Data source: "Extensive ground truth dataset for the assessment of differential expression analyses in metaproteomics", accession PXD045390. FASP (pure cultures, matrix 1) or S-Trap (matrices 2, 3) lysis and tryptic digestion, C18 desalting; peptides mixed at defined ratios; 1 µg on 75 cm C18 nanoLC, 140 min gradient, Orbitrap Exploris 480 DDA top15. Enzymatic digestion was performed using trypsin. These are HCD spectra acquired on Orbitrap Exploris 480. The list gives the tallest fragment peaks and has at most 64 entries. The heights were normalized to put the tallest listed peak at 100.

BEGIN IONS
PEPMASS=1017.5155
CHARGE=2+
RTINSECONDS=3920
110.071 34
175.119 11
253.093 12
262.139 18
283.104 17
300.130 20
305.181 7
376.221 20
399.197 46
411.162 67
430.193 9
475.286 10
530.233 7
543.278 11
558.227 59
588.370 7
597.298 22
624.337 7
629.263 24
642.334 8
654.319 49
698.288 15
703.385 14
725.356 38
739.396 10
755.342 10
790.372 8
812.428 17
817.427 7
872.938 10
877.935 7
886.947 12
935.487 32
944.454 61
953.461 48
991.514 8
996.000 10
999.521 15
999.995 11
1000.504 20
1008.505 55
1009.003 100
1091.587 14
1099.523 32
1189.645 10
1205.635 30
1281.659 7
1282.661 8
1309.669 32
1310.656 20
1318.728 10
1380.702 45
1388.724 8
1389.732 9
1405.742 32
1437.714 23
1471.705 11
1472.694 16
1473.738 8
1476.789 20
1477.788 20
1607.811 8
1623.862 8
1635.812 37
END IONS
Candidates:
* AN[-17.0265]GGQFASINRPIAGPTHDK - 0.55
* ANGGQ[-17.0265]FASINRPIAGPTHDK - 0.30
Too few site-determining ions to place the modification firmly.
Neutral mass: 2033.016 Da
Ion assignments, taking the likeliest candidate:
- 110.071: Imm-H
- 253.093: HD internal
- 262.139: y2
- 283.104: b4
- 399.197: y3
- 411.162: b5
- 530.233: a6
- 558.227: b6
- 597.298: y5
- 629.263: b7
- 654.319: y6
- 698.288: b8-H2O
- 703.385: y13++
- 725.356: y7
- 812.428: y15++
- 877.935: b18-H2O++
- 886.947: b18++
- 935.487: y9
- 944.454: b19++
- 1008.505: parent-H2O++
- 1009.003: parent-NH3++
- 1091.587: y10
- 1099.523: b11
- 1205.635: y11
- 1281.659: a13
- 1282.661: a13 isotope
- 1309.669: b13
- 1318.728: y12
- 1380.702: b14
- 1388.724: y13-NH3
- 1389.732: y13-NH3 isotope
- 1405.742: y13
- 1437.714: b15
- 1476.789: y14
- 1477.788: y14 isotope
- 1623.862: y15
- 1635.812: b17